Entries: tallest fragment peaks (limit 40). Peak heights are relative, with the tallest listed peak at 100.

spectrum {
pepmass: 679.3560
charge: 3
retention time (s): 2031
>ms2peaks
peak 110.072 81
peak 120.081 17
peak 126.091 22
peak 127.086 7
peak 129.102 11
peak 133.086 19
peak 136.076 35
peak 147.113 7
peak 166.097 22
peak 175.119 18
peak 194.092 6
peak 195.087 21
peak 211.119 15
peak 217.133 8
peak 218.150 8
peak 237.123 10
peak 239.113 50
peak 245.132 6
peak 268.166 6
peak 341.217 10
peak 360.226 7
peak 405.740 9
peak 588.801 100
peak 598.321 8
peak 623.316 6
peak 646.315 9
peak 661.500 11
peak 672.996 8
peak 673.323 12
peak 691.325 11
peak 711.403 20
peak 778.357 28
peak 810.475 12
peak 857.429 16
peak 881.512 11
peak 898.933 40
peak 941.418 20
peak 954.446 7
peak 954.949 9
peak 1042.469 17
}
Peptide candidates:
* LGK[Acetyl]EGALVALTYSSDEAAAK (prob. 99%)
PTMs: acetylation on K3
Elemental formula: C89H146N22O32
Share of listed intensity explained: 33%
Backbone bonds with an ion: 12 of 19
Protein match: 3-oxoacyl-[acyl-carrier protein] reductase (SCO6282, Q93S07)
Protein positions: 35-54
Species: Streptomyces coelicolor
Precursor neutral mass: 2035.046 Da
Identified fragments:
Imm-Y	136.076
y8	778.357
Imm-K(ac)-NH3	126.091
y9	941.418
b7	711.403
y10	1042.469
y7-H2O	673.323
b8	810.475
b9	881.512
y1-H2O	129.102
y7	691.325
b3	341.217
b8++	405.740
b6	598.321
y2	218.150
y1	147.113
y4	360.226

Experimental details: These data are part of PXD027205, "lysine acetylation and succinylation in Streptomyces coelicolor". The sample comes from Streptomyces coelicolor. The study maps lysine acetylation and succinylation in Streptomyces coelicolor and tests how deleting the sirtuin-type deacylases CobB1 and CobB2 changes them. Wild type was profiled for the acetylome, and wild type, ∆SccobB1 and ∆SccobB2 were quantified in three biological replicates after antibody enrichment of acetylated or succinylated peptides. Mycelium from TSB with 50 mM glucose was lysed in urea buffer with deacetylase inhibitors, TCA-precipitated and trypsin-digested. Acetyl- or succinyl-lysine peptides were enriched with antibody beads and run by nanoLC-MS/MS, data-dependent top 20, on a Q Exactive Orbitrap. Sample conditions: strain: M145; material: mycelium cells; medium: TSB with 50 mM glucose; time: log phase, 2 days. Proteins were cut into peptides with trypsin. Instrument: Q Exactive HF-X (fragmentation by HCD).